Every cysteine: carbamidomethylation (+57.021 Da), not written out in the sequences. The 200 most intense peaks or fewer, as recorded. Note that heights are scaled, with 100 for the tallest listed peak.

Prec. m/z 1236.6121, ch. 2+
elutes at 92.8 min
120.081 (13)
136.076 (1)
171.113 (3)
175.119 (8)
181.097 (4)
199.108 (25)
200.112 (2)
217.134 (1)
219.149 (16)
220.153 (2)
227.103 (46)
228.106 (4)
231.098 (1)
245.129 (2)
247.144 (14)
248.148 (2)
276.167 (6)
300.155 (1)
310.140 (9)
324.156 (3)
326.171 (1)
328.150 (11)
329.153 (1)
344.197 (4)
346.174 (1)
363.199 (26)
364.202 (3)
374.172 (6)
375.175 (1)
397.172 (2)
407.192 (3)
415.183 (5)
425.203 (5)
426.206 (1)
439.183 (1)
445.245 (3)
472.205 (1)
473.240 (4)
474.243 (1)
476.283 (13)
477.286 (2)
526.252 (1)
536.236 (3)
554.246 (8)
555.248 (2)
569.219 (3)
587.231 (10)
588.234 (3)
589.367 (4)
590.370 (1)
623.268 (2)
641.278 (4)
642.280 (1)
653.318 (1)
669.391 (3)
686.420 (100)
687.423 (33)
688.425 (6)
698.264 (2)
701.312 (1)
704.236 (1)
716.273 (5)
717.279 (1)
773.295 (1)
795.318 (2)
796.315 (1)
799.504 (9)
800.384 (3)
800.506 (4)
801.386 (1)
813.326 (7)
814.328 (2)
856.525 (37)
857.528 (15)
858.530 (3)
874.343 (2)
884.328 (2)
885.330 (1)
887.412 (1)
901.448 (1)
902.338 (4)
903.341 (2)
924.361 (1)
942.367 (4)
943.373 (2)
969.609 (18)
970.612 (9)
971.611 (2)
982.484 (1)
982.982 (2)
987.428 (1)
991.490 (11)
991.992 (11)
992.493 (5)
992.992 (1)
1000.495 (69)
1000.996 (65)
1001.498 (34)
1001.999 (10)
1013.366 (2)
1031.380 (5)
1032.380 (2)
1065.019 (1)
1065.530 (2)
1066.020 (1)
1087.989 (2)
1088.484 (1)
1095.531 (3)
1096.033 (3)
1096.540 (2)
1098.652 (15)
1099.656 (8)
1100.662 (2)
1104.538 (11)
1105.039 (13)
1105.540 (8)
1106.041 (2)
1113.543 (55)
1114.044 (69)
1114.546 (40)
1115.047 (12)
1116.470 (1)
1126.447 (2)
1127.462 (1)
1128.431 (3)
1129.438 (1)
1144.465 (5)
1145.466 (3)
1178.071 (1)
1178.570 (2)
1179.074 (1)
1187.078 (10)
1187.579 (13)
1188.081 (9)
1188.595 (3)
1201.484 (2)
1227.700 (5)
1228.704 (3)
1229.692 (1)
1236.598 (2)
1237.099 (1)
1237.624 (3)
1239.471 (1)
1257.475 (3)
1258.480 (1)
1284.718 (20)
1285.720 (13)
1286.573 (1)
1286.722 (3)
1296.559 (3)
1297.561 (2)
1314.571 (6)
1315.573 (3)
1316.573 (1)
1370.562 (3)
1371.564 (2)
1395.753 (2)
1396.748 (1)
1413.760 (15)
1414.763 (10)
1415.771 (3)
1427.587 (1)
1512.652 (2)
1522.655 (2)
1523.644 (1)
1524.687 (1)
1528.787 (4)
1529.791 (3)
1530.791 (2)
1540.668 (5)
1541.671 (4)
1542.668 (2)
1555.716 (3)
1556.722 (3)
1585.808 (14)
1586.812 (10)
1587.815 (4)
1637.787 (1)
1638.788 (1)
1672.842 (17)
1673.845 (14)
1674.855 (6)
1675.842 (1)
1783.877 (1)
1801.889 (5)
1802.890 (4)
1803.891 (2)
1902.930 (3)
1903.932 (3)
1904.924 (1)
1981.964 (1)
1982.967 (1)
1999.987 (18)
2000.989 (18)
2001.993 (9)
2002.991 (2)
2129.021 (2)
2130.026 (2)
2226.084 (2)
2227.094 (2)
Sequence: VFPEPTESGDEGEELGLPLLSTR
Confidence in the match: very high
Alternatives: none found
Elemental formula: C108H170N26O40; Monoisotopic mass: 2471.2068 Da; Bonds covered: 22 of 22; From protein: Telomerase Cajal body protein 1 (WRAP53, Q9BUR4); Organism: Homo sapiens; Precursor neutral mass: 2471.210 Da; Residues whose order the peaks leave open: none
Peak labels:
imm(F)	120.081
internal-LG	171.113
y1	175.119
internal-PT-H2O	181.097
internal-PT	199.108
internal-PT 13C	200.112
internal-FP-CO	217.134
a2	219.149
a2 13C	220.153
internal-PE	227.103
internal-PE 13C	228.106
internal-TE	231.098
internal-FP	245.129
b2	247.144
b2 13C	248.148
y2	276.167
internal-ELG	300.155
internal-EPT-H2O	310.140
internal-PEP	324.156
internal-EPT	328.150
internal-EPT 13C	329.153
b3	344.197
y3-NH3	346.174
y3	363.199
y3 13C	364.202
internal-FPE	374.172
internal-FPE 13C	375.175
internal-PTES	415.183
internal-PEPT	425.203
internal-PEPT 13C	426.206
a4	445.245
internal-PTESG	472.205
b4	473.240
b4 13C	474.243
y4	476.283
y4 13C	477.286
internal-PEPTE	554.246
internal-PEPTE 13C	555.248
internal-PTESGD	587.231
internal-PTESGD 13C	588.234
y5	589.367
y5 13C	590.370
internal-PEPTES	641.278
internal-PEPTES 13C	642.280
y6-NH3	669.391
y6	686.420
y6 13C	687.423
y6 13C2	688.425
y7	799.504
b7	800.384
y7 13C	800.506
b7 13C	801.386
y8	856.525
y8 13C	857.528
y8 13C2	858.530
b8	887.412
y17++	901.448
y9	969.609
y9 13C	970.612
y9 13C2	971.611
y19-H2O++	991.490
y19-H2O++ 13C	991.992
y19-H2O++ 13C2	992.493
y19-H2O++ 13C3	992.992
y19++	1000.495
y19++ 13C	1000.996
y19++ 13C2	1001.498
y19++ 13C3	1001.999
y20++	1065.019
y20++ 13C	1065.530
y10	1098.652
y10 13C	1099.656
y10 13C2	1100.662
y21-H2O++	1104.538
y21-H2O++ 13C	1105.039
y21-H2O++ 13C2	1105.540
y21-H2O++ 13C3	1106.041
y21++	1113.543
y21++ 13C	1114.044
y21++ 13C2	1114.546
y21++ 13C3	1115.047
y22-H2O++	1178.071
y22-H2O++ 13C	1178.570
y22-H2O++ 13C2	1179.074
y22++	1187.078
y22++ 13C	1187.579
y22++ 13C2	1188.081
y11	1227.700
y11 13C	1228.704
y12	1284.718
y12 13C	1285.720
y12 13C2	1286.722
y13-H2O	1395.753
y13-H2O 13C	1396.748
y13	1413.760
y13 13C	1414.763
y13 13C2	1415.771
y14	1528.787
y14 13C	1529.791
y14 13C2	1530.791
y15	1585.808
y15 13C	1586.812
y15 13C2	1587.815
y16	1672.842
y16 13C	1673.845
y16 13C2	1674.855
y17-H2O	1783.877
y17	1801.889
y17 13C	1802.890
y17 13C2	1803.891
y18	1902.930
y18 13C	1903.932
y18 13C2	1904.924
y19-H2O	1981.964
y19-H2O 13C	1982.967
y19	1999.987
y19 13C	2000.989
y19 13C2	2001.993
y19 13C3	2002.991
y20	2129.021
y20 13C	2130.026
y21	2226.084
y21 13C	2227.094

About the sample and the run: The specimen is from Homo sapiens. Recorded for this sample: material: bladder tissue; method: LC-MS/MS, Q Exactive HF. Digest: trypsin. Fragmented using HCD.